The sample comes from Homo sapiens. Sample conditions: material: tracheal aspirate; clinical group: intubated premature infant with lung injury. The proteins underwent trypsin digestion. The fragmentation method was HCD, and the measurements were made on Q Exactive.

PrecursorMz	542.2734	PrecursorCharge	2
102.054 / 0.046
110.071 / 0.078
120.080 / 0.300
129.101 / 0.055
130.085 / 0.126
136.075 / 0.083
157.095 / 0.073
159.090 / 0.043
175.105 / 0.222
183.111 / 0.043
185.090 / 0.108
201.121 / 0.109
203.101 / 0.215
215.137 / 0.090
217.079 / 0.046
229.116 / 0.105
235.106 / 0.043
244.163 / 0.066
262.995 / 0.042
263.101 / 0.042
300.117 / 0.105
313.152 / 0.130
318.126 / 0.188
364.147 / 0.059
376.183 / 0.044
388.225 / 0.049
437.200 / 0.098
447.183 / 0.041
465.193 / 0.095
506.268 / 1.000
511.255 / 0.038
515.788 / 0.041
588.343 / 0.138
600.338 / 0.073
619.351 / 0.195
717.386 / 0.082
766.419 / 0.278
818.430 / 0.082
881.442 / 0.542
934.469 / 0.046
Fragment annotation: 506.268 (y4), 619.351 (y5), 766.419 (y6), 881.442 (y7), 203.101 (b2), 318.126 (b3), 465.193 (b4), 185.090 (b2-H2O), 300.117 (b3-H2O), 447.183 (b4-H2O), 175.105 (a2), 437.200 (a4), 217.079 (internal TD), 235.106 (internal SF), 263.101 (internal DF), 364.147 (internal TDF), 376.183 (internal DFI), 120.080 (immonium F)
Rank 1: TTDFIPSFR (confident, 99%)
PTMs: none | Chemical formula: C50H74N12O15 | Calculated monoisotopic mass: 1082.5397 Da | Precursor mass error: -6.8 ppm | Share of listed intensity explained: 69% | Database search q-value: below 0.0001 | Stretches of unproven order: P6-R9